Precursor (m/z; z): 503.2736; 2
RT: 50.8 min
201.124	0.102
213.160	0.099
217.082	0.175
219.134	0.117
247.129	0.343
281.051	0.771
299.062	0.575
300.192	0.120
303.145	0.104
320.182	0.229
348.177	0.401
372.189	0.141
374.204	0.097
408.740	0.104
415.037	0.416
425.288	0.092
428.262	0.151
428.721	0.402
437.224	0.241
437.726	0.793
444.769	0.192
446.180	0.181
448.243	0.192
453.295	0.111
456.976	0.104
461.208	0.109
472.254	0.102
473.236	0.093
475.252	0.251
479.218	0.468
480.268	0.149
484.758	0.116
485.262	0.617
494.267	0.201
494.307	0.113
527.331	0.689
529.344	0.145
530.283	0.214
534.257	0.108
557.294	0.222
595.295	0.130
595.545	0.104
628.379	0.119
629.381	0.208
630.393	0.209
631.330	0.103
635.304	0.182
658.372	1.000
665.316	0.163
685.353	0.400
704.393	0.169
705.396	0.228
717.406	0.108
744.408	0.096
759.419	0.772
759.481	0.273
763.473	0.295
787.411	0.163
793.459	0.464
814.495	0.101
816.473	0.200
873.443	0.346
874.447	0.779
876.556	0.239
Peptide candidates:
1. GRLTVMTDL (confident)
Mods: none
Error: +0.2 ppm
Share of listed intensity explained: 37%
Cleavages seen: 5 of 8
Protein: Vesicular integral-membrane protein VIP36 (LMAN2, Q12907)
Order not shown by the fragments: G1-T4
Assigned peaks: {"247.13": "y2", "348.18": "y3", "428.26": "b4", "428.72": "b8-H2O^2+", "437.73": "b8^2+", "461.21": "y4-H2O", "479.22": "y4", "494.27": "p-H2O^2+", "527.33": "b5", "658.37": "b6", "759.42": "b7", "874.45": "b8"}
Another precursor seems to contribute: TLSEVTNQL (2+), giving y3 374.20, y4 475.25, b5 530.28, b6 631.33

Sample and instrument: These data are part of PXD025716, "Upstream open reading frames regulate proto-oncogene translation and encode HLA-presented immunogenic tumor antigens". Origin (species): Homo sapiens. Experimental condition: material: CD34-enriched hematopoietic progenitor cells from mobilized blood; clinical group: benign (no hematological malignancy); extract: HLA class I peptides (W6/32 immunoaffinity); method: nano-LC-MS/MS, Orbitrap Fusion Lumos, CID, positive. Note that the peptides were measured with no protease digestion. Fragmentation used: CID.